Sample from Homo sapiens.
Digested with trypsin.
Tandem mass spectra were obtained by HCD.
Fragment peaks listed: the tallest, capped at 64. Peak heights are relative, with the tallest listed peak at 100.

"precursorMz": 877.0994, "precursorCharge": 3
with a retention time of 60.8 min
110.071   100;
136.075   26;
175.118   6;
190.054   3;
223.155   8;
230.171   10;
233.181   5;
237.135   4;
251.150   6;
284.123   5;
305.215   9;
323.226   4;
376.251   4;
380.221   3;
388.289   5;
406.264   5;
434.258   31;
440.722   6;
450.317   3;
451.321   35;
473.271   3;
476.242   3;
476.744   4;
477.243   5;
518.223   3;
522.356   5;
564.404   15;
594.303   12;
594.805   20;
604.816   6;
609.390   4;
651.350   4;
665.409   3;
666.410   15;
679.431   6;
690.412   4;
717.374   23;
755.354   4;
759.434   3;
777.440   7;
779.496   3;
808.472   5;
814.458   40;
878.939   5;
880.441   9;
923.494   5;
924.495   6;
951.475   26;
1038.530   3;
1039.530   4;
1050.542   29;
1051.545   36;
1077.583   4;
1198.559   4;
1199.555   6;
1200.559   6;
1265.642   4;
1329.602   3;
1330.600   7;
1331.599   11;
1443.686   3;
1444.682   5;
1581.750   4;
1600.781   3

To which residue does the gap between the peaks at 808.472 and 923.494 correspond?
A gap of 115.022 fits aspartate (D), residue mass 115.027.

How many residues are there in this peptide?
A total of 17 residues.

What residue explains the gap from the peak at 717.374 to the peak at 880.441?
Observed 163.067, residue mass 163.063, matched to tyrosine (Y).

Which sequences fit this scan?
[TMTpro]-EPGEYAVHIMC[Carbamidomethyl]DDEDIK[TMTpro]
Confidence: confident

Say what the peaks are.
y1: 451.32
y2: 564.40
y3: 679.43
y4: 808.47
y5: 923.49
y6: 1038.53
y7: 1198.56
y8: 1329.60
b1: 434.26
b4: 717.37
b5: 880.44
b6: 951.48
b7: 1050.54
b8++: 594.30
a1: 406.26
internal-HI-CO: 223.16
internal-VH: 237.14
internal-HI: 251.15
internal-PGE: 284.12
internal-PGEYA: 518.22
immonium H: 110.07
immonium Y: 136.08
tag ion: 305.22
y6 isotope: 1039.53
b7 isotope: 1051.55
y7 isotope: 1199.56
y7 2nd isotope: 1200.56

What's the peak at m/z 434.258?
The signal at m/z 434.258 corresponds to b1, namely the first residue (E), charge 1+.